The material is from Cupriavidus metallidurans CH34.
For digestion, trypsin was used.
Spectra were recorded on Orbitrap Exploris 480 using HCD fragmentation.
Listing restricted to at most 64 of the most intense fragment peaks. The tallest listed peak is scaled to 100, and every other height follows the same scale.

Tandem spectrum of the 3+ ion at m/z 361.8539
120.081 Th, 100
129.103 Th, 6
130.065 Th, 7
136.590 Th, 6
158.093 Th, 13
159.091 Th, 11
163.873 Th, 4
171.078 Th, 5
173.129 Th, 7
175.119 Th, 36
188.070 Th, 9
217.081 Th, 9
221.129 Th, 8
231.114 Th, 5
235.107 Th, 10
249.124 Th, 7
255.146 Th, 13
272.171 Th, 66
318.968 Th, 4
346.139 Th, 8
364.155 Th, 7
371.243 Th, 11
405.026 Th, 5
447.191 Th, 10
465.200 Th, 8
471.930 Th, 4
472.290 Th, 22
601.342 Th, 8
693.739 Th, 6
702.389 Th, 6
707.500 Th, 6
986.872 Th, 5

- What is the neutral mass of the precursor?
  It is 1082.540 Da, since (m/z − 1.00728) × 3 gives that value.

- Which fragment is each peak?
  [(120.081, "immonium F"), (136.590, "y2(2+)"), (158.093, "y1-17"), (175.119, "y1"), (217.081, "b2"), (221.129, "internal-FT-28"), (231.114, "internal-FT-18"), (249.124, "internal-FT"), (255.146, "y2-17"), (272.171, "y2"), (346.139, "b3-18"), (364.155, "b3"), (371.243, "y3"), (447.191, "b4-18"), (465.200, "b4"), (472.290, "y4"), (601.342, "y5-18"), (702.389, "y6-18")]

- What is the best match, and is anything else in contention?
  1. TDFTFTVPR [99%]

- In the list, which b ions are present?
  b2, b3 and b4.

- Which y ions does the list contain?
  y1, y2, y3 and y4.